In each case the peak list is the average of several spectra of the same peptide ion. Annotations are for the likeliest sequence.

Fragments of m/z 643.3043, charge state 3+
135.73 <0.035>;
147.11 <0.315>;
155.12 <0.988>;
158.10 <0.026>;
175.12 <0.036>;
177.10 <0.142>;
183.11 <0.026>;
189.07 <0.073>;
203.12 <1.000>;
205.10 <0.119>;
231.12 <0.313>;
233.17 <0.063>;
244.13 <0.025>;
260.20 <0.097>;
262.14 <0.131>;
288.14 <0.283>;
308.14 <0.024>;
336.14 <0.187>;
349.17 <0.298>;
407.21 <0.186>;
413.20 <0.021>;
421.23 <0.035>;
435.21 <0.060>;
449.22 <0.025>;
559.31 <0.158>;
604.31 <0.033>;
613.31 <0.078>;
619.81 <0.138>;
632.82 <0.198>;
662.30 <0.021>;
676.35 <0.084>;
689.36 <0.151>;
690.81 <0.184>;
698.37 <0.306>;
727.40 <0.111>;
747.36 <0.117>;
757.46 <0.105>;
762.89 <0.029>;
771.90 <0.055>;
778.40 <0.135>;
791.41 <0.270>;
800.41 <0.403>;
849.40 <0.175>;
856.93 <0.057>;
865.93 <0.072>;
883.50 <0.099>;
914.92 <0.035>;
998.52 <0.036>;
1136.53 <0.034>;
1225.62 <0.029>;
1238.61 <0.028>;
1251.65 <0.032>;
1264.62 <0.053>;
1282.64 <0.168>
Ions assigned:
mz,ion
147.11,y1+
262.14,y2+
349.17,y3+
559.31,y5+
727.40,y7+
883.50,y8+
998.52,y9+
662.30,y12++
690.81,y13++
747.36,y14++
849.40,y16++
914.92,y17++
231.12,b2+
288.14,b3+
435.21,b4+
244.13,y2-H2O+
1225.62,y12-H3PO4+
1282.64,y13-H3PO4+
698.37,y14-H3PO4++
771.90,y15-H3PO4++
800.41,y16-H3PO4++
865.93,y17-H3PO4++
203.12,a2+
407.21,a4+
177.10,internal GF-CO
189.07,internal MG
205.10,internal GF
336.14,internal MGF
413.20,internal PISD
449.22,internal MGFI
Matches:
1) VMGFIGGT(+79.97)SDRPAPISDK (0.60)
2) VMGFIGGTS(+79.97)DRPAPISDK (0.40)
Source protein: Transcription termination/antitermination protein NusG (nusG, P0AFG0)
Location: 89-106
Protein's organism: Escherichia coli

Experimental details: Sample species: Escherichia coli. The experiment used HCD for fragmentation.